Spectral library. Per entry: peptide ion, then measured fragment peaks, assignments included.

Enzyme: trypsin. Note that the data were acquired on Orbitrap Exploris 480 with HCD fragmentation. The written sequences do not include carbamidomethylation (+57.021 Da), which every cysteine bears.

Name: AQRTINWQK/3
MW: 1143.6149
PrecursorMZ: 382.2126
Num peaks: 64
120.081 100
129.102 43 y1-H2O
130.065 14
130.086 21 y1-NH3
133.043 5
147.113 28 y1
159.092 24 W immonium
173.128 14
183.076 4 b2-NH3
191.118 56
204.134 4
219.113 5
229.130 5 b4(2+)
240.134 5
250.152 6
257.160 9 y2-H2O
258.145 15 y2-NH3
263.159 5
271.674 27
273.134 4
275.171 13 y2
307.144 5
309.143 4
356.203 8 b3
357.174 6
369.188 6
376.163 6
376.536 5 p-NH3(3+)
411.854 4
414.687 7
415.259 6
418.665 5
418.865 5
429.257 5 a4
439.242 5 b4-H2O
454.275 4
454.704 6
457.251 15 b4
461.250 9 y3
463.213 58
471.302 4
473.268 8 y7(2+)
484.809 5
485.282 4 int(RTIN)
488.815 5
489.065 7
520.270 6
528.783 12 y8-NH3(2+)
537.296 12 y8(2+)
558.270 5 y4-NH3
570.339 5 b5
575.294 16 y4
596.317 4
613.341 7
619.284 9
641.339 5
684.381 7 b6
688.306 5
751.322 6
771.425 5
779.312 6
797.326 8
799.423 6
828.365 8
P(correct): 0.99